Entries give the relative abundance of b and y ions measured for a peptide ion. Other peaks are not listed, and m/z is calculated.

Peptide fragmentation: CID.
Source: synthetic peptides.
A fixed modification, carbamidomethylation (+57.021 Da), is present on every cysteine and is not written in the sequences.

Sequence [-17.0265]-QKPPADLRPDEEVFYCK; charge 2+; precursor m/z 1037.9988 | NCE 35
307.143 ... 5 "y2"
337.187 ... 1 "b3"
470.207 ... 14 "y3"
505.277 ... 3 "b5"
593.758 ... 2 "y9++"
617.275 ... 18 "y4"
620.304 ... 70 "b6"
680.331 ... 2 "b12++"
716.344 ... 14 "y5"
728.350 ... 6 "y11++"
729.865 ... 3 "b13++"
733.388 ... 4 "b7"
803.399 ... 9 "b14++"
845.386 ... 11 "y6"
869.909 ... 4 "y14++"
884.931 ... 14 "b15++"
889.489 ... 18 "b8"
918.435 ... 88 "y15++"
964.946 ... 8 "b16++"
974.429 ... 53 "y7"
986.542 ... 6 "b9"
1101.569 ... 44 "b10"
1186.509 ... 16 "y9"
1230.611 ... 9 "b11"
1342.610 ... 5 "y10"
1359.654 ... 17 "b12"
1455.694 ... 100 "y11"
1458.722 ... 26 "b13"
1570.721 ... 3 "y12"
1605.791 ... 19 "b14"
1738.811 ... 2 "y14"
1768.854 ... 15 "b15"

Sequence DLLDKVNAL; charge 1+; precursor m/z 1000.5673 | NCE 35
342.202 ... 5 "b3"
457.229 ... 16 "b4"
544.345 ... 12 "y5"
585.324 ... 19 "b5"
659.372 ... 15 "y6"
684.393 ... 99 "b6"
772.456 ... 10 "y7"
798.436 ... 39 "b7"
869.473 ... 100 "b8"
885.540 ... 25 "y8"

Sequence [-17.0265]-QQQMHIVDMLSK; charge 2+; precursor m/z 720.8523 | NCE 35
234.145 ... 14 "y2"
240.098 ... 14 "b2"
346.686 ... 1 "y6++"
347.229 ... 8 "y3"
368.156 ... 40 "b3"
424.708 ... 3 "b7++"
471.758 ... 17 "y8++"
478.269 ... 90 "y4"
482.221 ... 3 "b8++"
499.197 ... 7 "b4"
537.278 ... 7 "y9++"
593.296 ... 45 "y5"
601.307 ... 4 "y10++"
636.256 ... 64 "b5"
647.800 ... 4 "b11++"
665.336 ... 1 "y11++"
692.365 ... 68 "y6"
749.340 ... 45 "b6"
805.449 ... 58 "y7"
848.408 ... 37 "b7"
942.508 ... 63 "y8"
963.435 ... 100 "b8"
1073.548 ... 18 "y9"
1094.476 ... 29 "b9"
1201.607 ... 1 "y10"
1207.560 ... 26 "b10"
1294.592 ... 8 "b11"